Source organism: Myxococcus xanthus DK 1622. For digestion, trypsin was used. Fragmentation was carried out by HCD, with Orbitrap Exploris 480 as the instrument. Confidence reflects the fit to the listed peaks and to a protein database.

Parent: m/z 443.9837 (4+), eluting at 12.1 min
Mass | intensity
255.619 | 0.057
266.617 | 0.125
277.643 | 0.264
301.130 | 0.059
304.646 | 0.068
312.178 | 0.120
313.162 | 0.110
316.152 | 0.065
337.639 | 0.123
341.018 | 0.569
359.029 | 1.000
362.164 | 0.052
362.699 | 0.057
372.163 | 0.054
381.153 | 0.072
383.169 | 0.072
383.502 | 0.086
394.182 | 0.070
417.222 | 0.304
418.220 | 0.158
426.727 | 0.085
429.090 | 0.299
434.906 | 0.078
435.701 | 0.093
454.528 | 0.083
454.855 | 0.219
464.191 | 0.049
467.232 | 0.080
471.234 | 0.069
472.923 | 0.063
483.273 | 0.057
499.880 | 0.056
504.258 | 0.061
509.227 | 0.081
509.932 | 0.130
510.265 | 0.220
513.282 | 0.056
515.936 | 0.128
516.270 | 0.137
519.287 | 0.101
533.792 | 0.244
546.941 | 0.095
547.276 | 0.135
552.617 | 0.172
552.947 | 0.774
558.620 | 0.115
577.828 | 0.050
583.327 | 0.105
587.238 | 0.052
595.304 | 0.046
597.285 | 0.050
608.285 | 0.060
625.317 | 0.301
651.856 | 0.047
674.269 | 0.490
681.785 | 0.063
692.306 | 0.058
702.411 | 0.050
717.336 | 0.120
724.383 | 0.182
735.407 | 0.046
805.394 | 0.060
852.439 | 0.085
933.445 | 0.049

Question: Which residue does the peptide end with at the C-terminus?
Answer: Arginine (R)

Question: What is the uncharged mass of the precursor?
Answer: From (m/z − 1.00728) × 4 we get 1771.906 Da.

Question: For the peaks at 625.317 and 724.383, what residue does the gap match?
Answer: The spacing comes out at 99.066. That corresponds to valine (V), residue mass 99.068.

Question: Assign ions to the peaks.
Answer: 277.643 is y5(2+) | 304.646 is b5(2+) | 313.162 is y6(2+) | 362.699 is y7(2+) | 381.153 is ENH internal | 394.182 is AHGQ internal | 417.222 is y4 | 418.220 is y8-NH3(2+) | 426.727 is y8(2+) | 434.906 is y12(3+) | 472.923 is y13(3+) | 483.273 is y9(2+) | 515.936 is y14(3+) | 516.270 is b9-H2O(2+) | 533.792 is y10(2+) | 558.620 is y15(3+) | 583.327 is y11(2+) | 608.285 is b5 | 625.317 is y6 | 651.856 is y12(2+) | 724.383 is y7 | 852.439 is y8

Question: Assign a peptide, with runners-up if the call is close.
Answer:
1. VQENHVTIQVAHGQGR - 99%

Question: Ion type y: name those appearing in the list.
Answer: y4, y5, y6, y7, y8, y9, y10, y11, y12, y13, y14 and y15.

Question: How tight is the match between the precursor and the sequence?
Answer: The m/z should be 443.9842 in theory, so the error is -1.2 ppm.

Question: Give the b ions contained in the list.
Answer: b5.